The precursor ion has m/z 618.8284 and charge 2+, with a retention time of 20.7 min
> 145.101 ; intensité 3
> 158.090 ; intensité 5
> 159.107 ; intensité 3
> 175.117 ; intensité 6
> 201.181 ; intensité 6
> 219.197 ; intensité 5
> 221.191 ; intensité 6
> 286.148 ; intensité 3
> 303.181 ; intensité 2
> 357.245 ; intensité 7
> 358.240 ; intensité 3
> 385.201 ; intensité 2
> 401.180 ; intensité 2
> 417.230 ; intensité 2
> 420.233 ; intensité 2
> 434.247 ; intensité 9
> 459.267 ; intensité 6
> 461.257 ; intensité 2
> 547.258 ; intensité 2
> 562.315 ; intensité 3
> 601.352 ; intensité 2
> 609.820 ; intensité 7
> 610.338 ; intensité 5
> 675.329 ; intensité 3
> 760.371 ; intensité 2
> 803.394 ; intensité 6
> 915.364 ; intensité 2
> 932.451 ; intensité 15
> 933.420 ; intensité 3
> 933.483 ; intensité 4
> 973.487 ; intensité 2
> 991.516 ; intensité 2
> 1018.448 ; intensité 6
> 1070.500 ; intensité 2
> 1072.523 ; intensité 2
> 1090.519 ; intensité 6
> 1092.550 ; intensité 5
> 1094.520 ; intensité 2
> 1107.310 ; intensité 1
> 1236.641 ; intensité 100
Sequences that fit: {"(itraq8)-EQSEGVGAR": "99%"}
PTMs: an iTRAQ 8-plex tag on the N-terminus
Theoretical neutral mass: 1235.6413 Da
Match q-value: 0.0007
Precursor neutral mass: 1235.642 Da
Order not fixed by the main ion series: S3-E4, G5-V6
Ion assignments: y1-NH3 (158.090), y1 (175.117), y3-NH3 (286.148), y3 (303.181), b1 (434.247), y5 (459.267), b2 (562.315), precursor-H2O^2+ (609.820), y7 (675.329), b4-H2O (760.371), y8 (803.394), b7-H2O (973.487), b7 (991.516), precursor (1236.641)

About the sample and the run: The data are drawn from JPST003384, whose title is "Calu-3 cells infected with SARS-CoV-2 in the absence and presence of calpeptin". Source species: Homo sapiens. Experimental condition: strain: Calu-3; material: cells. The digest was prepared with trypsin. The instrument was TripleTOF 5600.